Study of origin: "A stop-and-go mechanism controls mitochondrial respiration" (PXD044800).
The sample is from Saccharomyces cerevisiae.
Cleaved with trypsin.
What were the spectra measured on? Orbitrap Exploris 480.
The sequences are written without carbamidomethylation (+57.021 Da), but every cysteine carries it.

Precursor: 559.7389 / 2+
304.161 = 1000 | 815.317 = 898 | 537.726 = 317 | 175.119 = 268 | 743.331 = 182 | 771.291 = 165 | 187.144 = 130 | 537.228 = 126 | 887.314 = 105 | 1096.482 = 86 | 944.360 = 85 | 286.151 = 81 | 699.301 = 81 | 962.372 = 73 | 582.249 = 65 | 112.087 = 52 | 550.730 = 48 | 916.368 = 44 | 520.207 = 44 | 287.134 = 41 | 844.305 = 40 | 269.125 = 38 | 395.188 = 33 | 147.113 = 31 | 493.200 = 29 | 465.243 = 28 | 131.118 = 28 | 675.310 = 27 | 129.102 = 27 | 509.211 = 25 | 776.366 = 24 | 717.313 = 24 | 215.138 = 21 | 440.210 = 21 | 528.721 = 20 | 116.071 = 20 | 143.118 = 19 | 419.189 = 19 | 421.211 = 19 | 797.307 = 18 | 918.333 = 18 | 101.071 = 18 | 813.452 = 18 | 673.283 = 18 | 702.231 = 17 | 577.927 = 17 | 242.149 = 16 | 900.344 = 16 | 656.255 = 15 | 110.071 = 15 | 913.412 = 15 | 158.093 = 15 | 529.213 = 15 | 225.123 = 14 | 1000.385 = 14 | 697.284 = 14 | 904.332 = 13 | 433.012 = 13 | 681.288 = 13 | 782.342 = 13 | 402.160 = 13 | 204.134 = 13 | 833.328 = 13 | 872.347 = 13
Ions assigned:
y1 +R: 175.119
y2 +E: 304.161
y3 +D: 419.189
y4 +Y: 582.249
y7 +GQD(+21.98): 904.332
y8++ +L: 509.211
b2 +TL: 215.138
b5 +GQD(+21.98): 537.228
b7 +YD: 815.317
b8 +E: 944.360
y1-NH3: 158.093
y2-H2O: 286.151
y2-NH3: 287.134
y3-NH3: 402.160
y5-NH3: 702.231
y7-NH3: 887.314
b7-H2O: 797.307
a2: 187.144
a8: 916.368
precursor-H2O++: 550.730
Imm-Q: 101.071
Imm-R-NH3: 112.087
Proposed peptide: TLGQDYDER plus a sodium ion in place of a proton (+21.982 Da), site not determined, probability 90%
Source protein: Prohibitin-2 (PHB2, P50085); Protein's organism: Saccharomyces cerevisiae; Measured neutral mass: 1117.463 Da